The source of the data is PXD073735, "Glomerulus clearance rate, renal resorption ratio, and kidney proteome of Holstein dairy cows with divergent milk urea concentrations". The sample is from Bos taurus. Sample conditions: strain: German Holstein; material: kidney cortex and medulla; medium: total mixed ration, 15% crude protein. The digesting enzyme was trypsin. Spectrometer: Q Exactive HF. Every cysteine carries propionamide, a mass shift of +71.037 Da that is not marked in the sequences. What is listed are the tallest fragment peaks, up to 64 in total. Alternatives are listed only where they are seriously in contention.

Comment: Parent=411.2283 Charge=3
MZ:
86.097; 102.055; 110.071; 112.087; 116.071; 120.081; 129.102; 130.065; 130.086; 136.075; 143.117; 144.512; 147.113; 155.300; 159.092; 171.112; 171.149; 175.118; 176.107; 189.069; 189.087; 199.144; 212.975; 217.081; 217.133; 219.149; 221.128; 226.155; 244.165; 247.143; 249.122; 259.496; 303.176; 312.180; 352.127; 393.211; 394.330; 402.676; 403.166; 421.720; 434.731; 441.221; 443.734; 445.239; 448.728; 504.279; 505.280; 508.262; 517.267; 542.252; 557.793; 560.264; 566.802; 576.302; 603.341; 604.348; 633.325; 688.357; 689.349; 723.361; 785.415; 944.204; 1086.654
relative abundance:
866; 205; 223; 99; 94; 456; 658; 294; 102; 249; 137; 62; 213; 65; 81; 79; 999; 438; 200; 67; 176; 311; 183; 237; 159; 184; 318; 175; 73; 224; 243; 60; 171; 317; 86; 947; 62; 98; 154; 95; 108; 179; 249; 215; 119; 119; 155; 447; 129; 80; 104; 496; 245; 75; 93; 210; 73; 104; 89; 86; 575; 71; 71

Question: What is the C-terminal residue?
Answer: Lysine [K].

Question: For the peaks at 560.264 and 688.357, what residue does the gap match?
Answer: Measured gap 128.093 versus residue mass 128.095: a match to lysine (K).

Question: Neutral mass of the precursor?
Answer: With 1.00728 as the proton mass, (m/z − 1.00728) × 3 = 1230.663 Da.

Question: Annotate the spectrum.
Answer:
mz,ion
171.149,a2+
393.211,y8++
129.102,y1-H2O+
785.415,y8+
560.264,y6+
120.081,imm. F
508.262,y10-H2O++
221.128,int FT-CO
199.144,b2+
443.734,y9++
566.802,y11++
249.122,int FT
247.143,int VF
445.239,y5+
147.113,y1+
219.149,int VF-CO
226.155,y2-H2O+
517.267,y10++
434.731,y9-H2O++
557.793,y11-H2O++
688.357,y7+
130.086,y1-NH3+
542.252,y6-H2O+
244.165,y2+

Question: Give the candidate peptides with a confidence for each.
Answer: VVFTPKDGSGPK
Confidence in the match: very high